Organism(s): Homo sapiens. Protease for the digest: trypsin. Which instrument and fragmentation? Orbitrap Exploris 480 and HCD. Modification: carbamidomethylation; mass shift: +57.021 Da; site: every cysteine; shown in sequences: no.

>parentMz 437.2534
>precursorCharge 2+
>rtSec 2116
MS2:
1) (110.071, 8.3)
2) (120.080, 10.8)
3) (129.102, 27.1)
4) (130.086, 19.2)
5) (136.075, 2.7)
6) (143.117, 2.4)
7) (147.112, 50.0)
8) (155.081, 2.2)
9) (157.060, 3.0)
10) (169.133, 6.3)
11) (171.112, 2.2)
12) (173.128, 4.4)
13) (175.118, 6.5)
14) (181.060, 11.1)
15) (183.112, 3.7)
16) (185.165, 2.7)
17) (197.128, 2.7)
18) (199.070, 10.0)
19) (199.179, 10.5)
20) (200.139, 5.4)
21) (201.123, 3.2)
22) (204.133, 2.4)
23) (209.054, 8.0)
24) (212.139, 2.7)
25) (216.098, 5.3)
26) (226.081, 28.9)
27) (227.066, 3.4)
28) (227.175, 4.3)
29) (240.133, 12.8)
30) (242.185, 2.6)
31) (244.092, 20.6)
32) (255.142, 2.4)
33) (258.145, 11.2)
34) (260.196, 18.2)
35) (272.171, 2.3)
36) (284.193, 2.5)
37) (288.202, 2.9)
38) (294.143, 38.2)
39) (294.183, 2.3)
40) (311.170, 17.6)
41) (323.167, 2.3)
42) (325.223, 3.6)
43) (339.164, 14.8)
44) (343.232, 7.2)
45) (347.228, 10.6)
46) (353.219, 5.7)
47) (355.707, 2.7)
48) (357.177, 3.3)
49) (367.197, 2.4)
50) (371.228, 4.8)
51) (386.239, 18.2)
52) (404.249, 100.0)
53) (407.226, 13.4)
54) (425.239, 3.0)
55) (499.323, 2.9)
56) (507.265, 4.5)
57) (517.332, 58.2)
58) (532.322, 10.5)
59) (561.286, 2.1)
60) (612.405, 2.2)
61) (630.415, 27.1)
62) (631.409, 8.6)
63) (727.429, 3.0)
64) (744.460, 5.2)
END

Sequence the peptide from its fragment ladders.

For precursor m/z 437.2534 and charge 2+: neutral mass 872.492 Da.

y series (read from the C-terminus; start 19.018, water plus a proton):
y1 147.112: +128.094 = K
y2 260.196: +113.084 = L/I
y3 347.228: +87.032 = S
y4 404.249: +57.021 = G
y5 517.332: +113.083 = L/I
y6 630.415: +113.083 = L/I
y7 744.460: +114.045 = N
Between the last y ion and the whole peptide (MH+): 129.04 = E

b ladder from the N-terminus, baseline proton = 1.007:
b2 244.092: +243.085 = a gap, perhaps D + Q, or E + N, or G + W
b3 357.177: +113.085 = L/I

Peptide matched to the spectrum: ENLLGSIK, computed mass 872.497 Da. The steps do not tell L from I, so the letters chosen there are not shown by the ladders.

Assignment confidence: 99%
Peak annotations:
mz,ion
147.11,y1
260.20,y2
347.23,y3
404.25,y4
517.33,y5
630.42,y6
744.46,y7
244.09,b2
357.18,b3
129.10,y1-H2O
130.09,y1-NH3
242.19,y2-H2O
386.24,y4-H2O
499.32,y5-H2O
612.41,y6-H2O
727.43,y7-NH3
226.08,b2-H2O
227.07,b2-NH3
339.16,b3-H2O
216.10,a2
143.12,internal LG-CO
171.11,internal LG
173.13,internal SI-CO
183.11,internal SI-H2O
199.18,internal LL-CO
201.12,internal SI
227.18,internal LL
240.13,internal LGS-H2O
258.15,internal LGS
371.23,internal LLGS